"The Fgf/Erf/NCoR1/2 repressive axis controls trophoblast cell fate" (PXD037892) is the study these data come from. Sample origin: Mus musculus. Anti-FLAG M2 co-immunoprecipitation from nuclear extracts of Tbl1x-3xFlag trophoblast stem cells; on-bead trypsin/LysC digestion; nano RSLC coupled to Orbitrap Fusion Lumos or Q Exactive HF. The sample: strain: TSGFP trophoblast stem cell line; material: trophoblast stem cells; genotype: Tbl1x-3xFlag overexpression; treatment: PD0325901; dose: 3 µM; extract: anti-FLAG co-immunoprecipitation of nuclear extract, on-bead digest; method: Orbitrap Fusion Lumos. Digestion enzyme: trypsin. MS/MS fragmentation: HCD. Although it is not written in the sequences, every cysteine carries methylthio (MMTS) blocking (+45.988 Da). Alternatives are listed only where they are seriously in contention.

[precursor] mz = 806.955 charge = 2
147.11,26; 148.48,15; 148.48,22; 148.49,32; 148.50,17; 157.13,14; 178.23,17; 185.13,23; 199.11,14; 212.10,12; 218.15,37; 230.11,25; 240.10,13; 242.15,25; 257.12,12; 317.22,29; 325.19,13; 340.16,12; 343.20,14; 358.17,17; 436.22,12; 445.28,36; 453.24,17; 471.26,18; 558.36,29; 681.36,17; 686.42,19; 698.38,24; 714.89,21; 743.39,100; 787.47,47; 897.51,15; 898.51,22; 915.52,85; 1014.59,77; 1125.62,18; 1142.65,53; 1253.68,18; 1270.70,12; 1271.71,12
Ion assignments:
915.52: y8
1014.59: y9
1142.65: y10
787.47: y7
218.15: y2
445.28: y4
317.22: y3
558.36: y5
147.11: y1
242.15: b3
230.11: internal-TQ
698.38: b7
185.13: b2
714.89: y13++
686.42: y6
1253.68: y11-NH3
471.26: b5
1125.62: y10-NH3
681.36: b7-NH3
453.24: b5-H2O
358.17: internal-TQQ
897.51: y8-H2O
343.20: b4
157.13: a2
325.19: b4-H2O
212.10: internal-TQ-H2O
1271.71: y11 isotope
257.12: internal-QQ
1270.70: y11
340.16: internal-TQQ-H2O
ID: LAGTQQVQTQIQVAK
P(correct): 99%
PTMs: none | Elemental formula: C69H121N21O23 | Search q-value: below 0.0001 | From protein: E1A-binding protein p400 (Ep400, Q8CHI8) | Taxon: Mus musculus | Measured neutral mass: 1611.895 Da | Residues the ladder does not order: L1-A2